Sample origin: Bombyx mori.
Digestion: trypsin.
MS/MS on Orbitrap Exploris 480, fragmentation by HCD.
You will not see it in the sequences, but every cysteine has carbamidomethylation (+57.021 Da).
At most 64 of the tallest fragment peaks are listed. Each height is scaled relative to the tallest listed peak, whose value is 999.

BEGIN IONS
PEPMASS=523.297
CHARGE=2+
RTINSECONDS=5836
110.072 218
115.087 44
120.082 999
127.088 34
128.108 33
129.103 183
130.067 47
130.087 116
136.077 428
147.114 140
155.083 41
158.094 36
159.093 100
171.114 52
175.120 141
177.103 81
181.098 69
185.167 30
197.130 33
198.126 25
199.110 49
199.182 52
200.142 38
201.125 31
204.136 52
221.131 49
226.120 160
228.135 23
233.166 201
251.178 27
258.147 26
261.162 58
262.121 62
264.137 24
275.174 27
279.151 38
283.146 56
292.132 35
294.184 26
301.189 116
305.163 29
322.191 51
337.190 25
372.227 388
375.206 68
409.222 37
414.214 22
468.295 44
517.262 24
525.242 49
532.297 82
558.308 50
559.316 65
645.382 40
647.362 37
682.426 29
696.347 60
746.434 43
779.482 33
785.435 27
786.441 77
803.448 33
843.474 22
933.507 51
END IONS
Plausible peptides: {"IFNLWPQK": "99%"}
Matched intensity: 50%
Backbone bonds with an ion: 6 of 7
Observed mass: 1044.579 Da
Residues the ladder does not order: I1-F2
Peak labels:
147.11,y1
275.17,y2
372.23,y3
558.31,y4
785.44,y6
261.16,b2
375.21,b3
129.10,y1-H2O
130.09,y1-NH3
258.15,y2-NH3
233.17,a2
198.13,int PQ-CO
200.14,int NL-CO
226.12,int PQ
228.14,int NL
262.12,int FN
414.21,int NLW
120.08,imm(F)
159.09,imm(W)